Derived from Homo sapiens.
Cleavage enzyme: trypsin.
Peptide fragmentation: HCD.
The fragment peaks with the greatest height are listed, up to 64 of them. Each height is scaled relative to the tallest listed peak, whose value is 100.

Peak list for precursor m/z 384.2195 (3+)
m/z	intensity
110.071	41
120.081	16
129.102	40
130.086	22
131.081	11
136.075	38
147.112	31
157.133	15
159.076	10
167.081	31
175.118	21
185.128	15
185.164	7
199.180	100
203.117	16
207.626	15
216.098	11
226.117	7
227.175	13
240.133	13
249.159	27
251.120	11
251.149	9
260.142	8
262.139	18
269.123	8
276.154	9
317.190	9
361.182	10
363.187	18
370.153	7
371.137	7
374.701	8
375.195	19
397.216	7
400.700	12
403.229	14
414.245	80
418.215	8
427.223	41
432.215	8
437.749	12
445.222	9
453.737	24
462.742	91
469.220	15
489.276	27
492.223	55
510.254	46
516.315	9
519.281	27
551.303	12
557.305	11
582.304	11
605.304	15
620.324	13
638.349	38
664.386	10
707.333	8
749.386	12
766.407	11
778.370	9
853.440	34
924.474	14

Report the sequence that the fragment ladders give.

Given a precursor m/z of 384.2195 and a charge of 3+, the neutral mass equals 1149.637 Da.

From the C-terminus, the y series, with water plus one proton (19.018) as its origin:
y1 147.112: +128.094 = K
y2 262.139: +115.027 = D
y3 363.187: +101.048 = T
y4 510.254: +147.067 = F
y5 638.349: +128.095 = K
y6 766.407: +128.058 = Q
y7 853.440: +87.033 = S
y8 924.474: +71.034 = A
Whole peptide (MH+) minus the last y ion: 226.17 = possibly L/I + L/I

Partial sequence: [226.17 Da]ASQKFTDK.

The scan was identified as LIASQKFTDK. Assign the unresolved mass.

226.17 Da is LI, whose residues add up to 226.168.
The peptide's calculated mass is 1149.639 Da.

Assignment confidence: 99%
Assigned peaks:
a2 199.180
y8²⁺ 462.742
y4 510.254
y7²⁺ 427.223
y1-H2O 129.102
y5 638.349
y7 853.440
y1 147.112
y9²⁺ 519.281
y8-H2O²⁺ 453.737
y1-NH3 130.086
y6-NH3²⁺ 375.195
y2 262.139
y3 363.187
immonium F 120.081
int(IA-CO) 157.133
int(IA) 185.128
y8 924.474
b2 227.175
y6-NH3 749.386
int(AS-CO) 131.081
y6 766.407
int(SQ) 216.098
int(AS) 159.076
y7-H2O²⁺ 418.215
y6-H2O²⁺ 374.701